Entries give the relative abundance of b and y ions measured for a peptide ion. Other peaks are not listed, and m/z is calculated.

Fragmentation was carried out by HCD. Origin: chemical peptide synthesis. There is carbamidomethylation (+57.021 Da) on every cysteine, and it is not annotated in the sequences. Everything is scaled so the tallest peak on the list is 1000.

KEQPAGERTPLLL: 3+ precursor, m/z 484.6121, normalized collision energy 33
132.102|780 (y(1))
242.132|15 (b(4)^2)
245.186|201 (y(2))
258.145|49 (b(2))
277.650|33 (b(5)^2)
386.203|233 (b(3))
448.733|31 (b(8)^2)
483.256|24 (b(4))
499.257|224 (b(9)^2)
547.783|91 (b(10)^2)
554.293|18 (b(5))
604.325|1000 (b(11)^2)
660.867|290 (b(12)^2)
740.357|7 (b(7))
896.458|6 (b(8))
898.536|22 (y(8))
997.506|11 (b(9))
1207.643|20 (b(11))

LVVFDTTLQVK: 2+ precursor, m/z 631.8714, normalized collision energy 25
147.113|36 (y(1))
213.160|1000 (b(2))
246.181|41 (y(2))
312.228|269 (b(3))
374.240|49 (y(3))
402.727|1 (y(7)^2)
459.297|24 (b(4))
476.261|25 (y(8)^2)
487.324|46 (y(4))
525.795|152 (y(9)^2)
574.324|17 (b(5))
575.329|18 (y(10)^2)
588.372|56 (y(5))
675.371|7 (b(6))
689.419|122 (y(6))
776.419|5 (b(7))
804.446|359 (y(7))
889.503|4 (b(8))
951.515|591 (y(8))
1017.562|7 (b(9))
1050.583|671 (y(9))
1116.630|6 (b(10))
1149.651|26 (y(10))

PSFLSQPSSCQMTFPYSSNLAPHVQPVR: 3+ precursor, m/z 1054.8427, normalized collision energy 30
332.160|341 (b(3))
371.240|287 (y(3))
416.743|287 (y(7)^2)
445.245|97 (b(4))
499.299|108 (y(4))
598.367|112 (y(5))
660.335|383 (b(6))
782.915|99 (y(14)^2)
832.479|1000 (y(7))
903.516|560 (y(8))
1217.675|145 (y(11))
1252.096|371 (y(22)^2)
1304.707|168 (y(12))
1564.823|445 (y(14))

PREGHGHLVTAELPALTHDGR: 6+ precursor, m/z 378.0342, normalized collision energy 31
175.119|232 (y(1))
232.140|564 (y(2))
242.617|216 (y(4)^2)
289.487|270 (y(8)^3)
293.141|205 (y(5)^2)
347.167|247 (y(3))
349.683|174 (y(6)^2)
385.201|249 (y(7)^2)
386.186|1000 (b(7)^2)
433.728|322 (y(8)^2)
442.728|736 (b(8)^2)
484.226|264 (y(4))
492.262|243 (b(9)^2)
542.786|149 (b(10)^2)
578.305|257 (b(11)^2)
585.274|418 (y(5))
634.306|112 (b(6))
642.826|63 (b(12)^2)
698.358|219 (y(6))
769.395|157 (y(7))
771.365|149 (b(7))

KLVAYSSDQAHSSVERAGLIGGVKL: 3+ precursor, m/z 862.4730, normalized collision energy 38
132.102|94 (y(1))
242.186|306 (b(2))
260.197|1000 (y(2))
341.255|300 (b(3))
412.292|203 (b(4))
473.308|255 (y(5))
575.355|141 (b(5))
586.392|100 (y(6))
761.939|135 (y(15)^2)
864.446|119 (b(8))
943.971|82 (b(18)^2)
983.636|115 (y(10))
1006.032|111 (y(20)^2)
1114.077|90 (b(22)^2)
1123.082|83 (y(22)^2)
1172.616|89 (y(23)^2)
1298.779|124 (y(13))
1385.811|354 (y(14))

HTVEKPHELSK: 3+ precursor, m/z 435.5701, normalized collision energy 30
147.113|869 (y(1))
234.145|449 (y(2))
239.114|809 (b(2))
338.182|373 (b(3))
355.695|517 (y(6)^2)
579.799|775 (b(10)^2)
584.322|1000 (y(10)^2)
613.330|692 (y(5))
710.383|961 (y(6))

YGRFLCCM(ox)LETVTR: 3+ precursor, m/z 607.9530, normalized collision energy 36
175.119|271 (y(1))
276.167|151 (y(2))
319.176|24 (b(5)^2)
375.235|151 (y(3))
377.193|129 (b(3))
399.192|44 (b(6)^2)
476.283|799 (y(4))
479.207|44 (b(7)^2)
524.262|111 (b(4))
605.325|1000 (y(5))
637.346|308 (b(5))
718.409|672 (y(6))
797.376|212 (b(6))
865.445|103 (y(7))
957.407|152 (b(7))
1104.442|83 (b(8))

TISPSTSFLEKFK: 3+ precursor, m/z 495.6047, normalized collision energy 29
147.113|60 (y(1))
215.139|207 (b(2))
294.181|39 (y(2))
302.171|39 (b(3))
332.705|14 (y(5)^2)
422.276|36 (y(3))
486.256|30 (b(5))
500.279|20 (y(8)^2)
543.795|80 (y(9)^2)
551.319|44 (y(4))
592.322|336 (y(10)^2)
635.838|1000 (y(11)^2)
692.380|31 (y(12)^2)
811.471|39 (y(6))
898.503|53 (y(7))
999.551|41 (y(8))
1086.583|72 (y(9))

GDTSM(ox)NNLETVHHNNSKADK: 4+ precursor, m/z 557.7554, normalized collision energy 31
147.113|101 (y(1))
173.056|138 (b(2))
274.103|139 (b(3))
333.177|78 (y(3))
498.255|180 (y(13)^3)
525.757|409 (y(9)^2)
574.284|94 (y(15)^3)
623.295|297 (y(16)^3)
625.815|608 (y(11)^2)
652.306|335 (y(17)^3)
690.337|1000 (y(12)^2)
746.879|289 (y(13)^2)
803.900|150 (y(14)^2)
860.922|286 (y(15)^2)

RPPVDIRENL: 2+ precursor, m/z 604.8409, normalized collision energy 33
132.102|20 (y(1))
246.145|17 (y(2))
254.161|34 (b(2))
417.751|78 (b(7)^2)
450.282|32 (b(4))
478.264|28 (y(8)^2)
482.272|49 (b(8)^2)
526.790|192 (y(9)^2)
531.289|245 (y(4))
539.294|98 (b(9)^2)
565.309|973 (b(5))
644.373|1000 (y(5))
678.393|48 (b(6))
759.400|43 (y(6))
955.521|146 (y(8))
1052.573|388 (y(9))

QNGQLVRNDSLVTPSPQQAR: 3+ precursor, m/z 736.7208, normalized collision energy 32
175.119|108 (y(1))
243.109|62 (b(2))
300.130|25 (b(3))
300.167|97 (y(5)^2)
343.683|21 (y(6)^2)
374.215|28 (y(3))
392.209|180 (y(7)^2)
442.733|80 (y(8)^2)
513.260|18 (b(9)^2)
556.776|109 (b(10)^2)
599.326|254 (y(5))
613.318|67 (b(11)^2)
686.358|86 (y(6))
783.411|1000 (y(7))
884.458|367 (y(8))
955.016|23 (y(17)^2)
983.527|290 (y(9))
1112.544|30 (b(10))
1225.628|76 (b(11))

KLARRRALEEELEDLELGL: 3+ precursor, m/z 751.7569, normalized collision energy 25
132.102|174 (y(1))
189.123|351 (y(2))
302.207|171 (y(3))
431.250|26 (y(4))
544.334|50 (y(5))
547.849|34 (b(9)^2)
797.955|81 (b(13)^2)
855.468|474 (b(14)^2)
912.010|156 (b(15)^2)
976.532|1000 (b(16)^2)
1033.074|203 (b(17)^2)
1061.584|189 (b(18)^2)

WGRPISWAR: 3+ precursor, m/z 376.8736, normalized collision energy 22
175.119|16 (y(1))
216.621|3 (y(3)^2)
246.156|36 (y(2))
260.137|7 (y(4)^2)
305.677|4 (b(5)^2)
349.193|6 (b(6)^2)
432.235|44 (y(3))
442.232|3 (b(7)^2)
443.256|15 (y(7)^2)
471.767|1000 (y(8)^2)
519.267|56 (y(4))
610.346|8 (b(5))
632.352|3 (y(5))
697.378|6 (b(6))
729.404|27 (y(6))

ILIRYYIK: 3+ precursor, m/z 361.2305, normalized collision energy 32
147.113|1000 (y(1))
227.175|140 (b(2))
260.197|175 (y(2))
371.716|19 (y(5)^2)
423.260|34 (y(3))
428.258|237 (y(6)^2)
484.800|282 (y(7)^2)
496.361|21 (b(4))
586.324|45 (y(4))
659.424|26 (b(5))
742.425|167 (y(5))
822.487|270 (b(6))
855.509|117 (y(6))